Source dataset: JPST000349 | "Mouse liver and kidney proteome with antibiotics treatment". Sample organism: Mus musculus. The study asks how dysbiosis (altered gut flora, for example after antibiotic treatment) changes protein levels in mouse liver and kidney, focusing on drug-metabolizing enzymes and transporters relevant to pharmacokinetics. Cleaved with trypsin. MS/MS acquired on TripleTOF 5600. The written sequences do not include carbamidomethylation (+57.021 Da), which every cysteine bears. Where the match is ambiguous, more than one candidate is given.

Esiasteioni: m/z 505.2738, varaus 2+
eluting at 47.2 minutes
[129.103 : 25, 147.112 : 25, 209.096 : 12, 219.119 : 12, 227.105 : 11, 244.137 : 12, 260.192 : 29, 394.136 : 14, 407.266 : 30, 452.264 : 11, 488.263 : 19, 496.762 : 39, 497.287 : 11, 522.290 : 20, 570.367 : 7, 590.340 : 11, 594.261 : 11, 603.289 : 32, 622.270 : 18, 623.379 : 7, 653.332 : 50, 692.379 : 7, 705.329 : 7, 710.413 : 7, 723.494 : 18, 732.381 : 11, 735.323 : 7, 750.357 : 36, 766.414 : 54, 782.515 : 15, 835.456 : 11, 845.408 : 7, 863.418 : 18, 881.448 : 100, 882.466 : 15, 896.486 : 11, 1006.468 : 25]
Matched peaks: y1 (147.112), y2 (260.192), y3 (407.266), y4 (522.290), y5 (653.332), y6 (766.414), y7 (881.448), b4 (488.263), b5 (603.289), b6 (750.357), b7 (863.418), y1-H2O (129.103), b2-NH3 (227.105), b7-H2O (845.408), p-NH3(2+) (496.762)
Rank 1: KDIMDFLK
Match probability: 0.99
Mods: none
Calculated mass: 1008.5314 Da
Error: +1.6 ppm
Intensity explained: 65%
Backbone bonds with an ion: 7 of 7
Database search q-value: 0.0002
Measured neutral mass: 1008.533 Da
Stretches of unproven order: none